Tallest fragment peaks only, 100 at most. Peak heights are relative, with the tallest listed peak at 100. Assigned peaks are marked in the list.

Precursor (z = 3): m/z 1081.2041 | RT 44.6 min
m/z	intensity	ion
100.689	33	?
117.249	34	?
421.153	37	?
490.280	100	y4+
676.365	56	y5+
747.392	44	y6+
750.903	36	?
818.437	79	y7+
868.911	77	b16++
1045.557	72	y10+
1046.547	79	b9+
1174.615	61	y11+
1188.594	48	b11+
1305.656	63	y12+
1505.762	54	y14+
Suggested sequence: GYEAQRVLEAAGYDNVTVMEGGLAAWPFAR (confidence 0.90)
Elemental formula: C145H217N39O44S
Monoisotopic mass: 3240.5662 Da
Precursor mass error: +7.5 ppm
Share of listed intensity explained: 84%
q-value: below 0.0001
Protein match: Pyridine nucleotide-disulfide oxidoreductase (C3Y92_12115, A0A4P6HL50)
Location: 533-562
Measured neutral mass: 3240.590 Da
Order not fixed by the main ion series: G1-E9, G12-V16, T17-V18, G21-L23, P27-R30

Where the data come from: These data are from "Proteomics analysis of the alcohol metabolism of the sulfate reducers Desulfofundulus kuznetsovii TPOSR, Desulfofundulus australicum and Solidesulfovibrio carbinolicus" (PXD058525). Enzyme: trypsin. MS2 spectra: HCD, acquired on Orbitrap Exploris 480.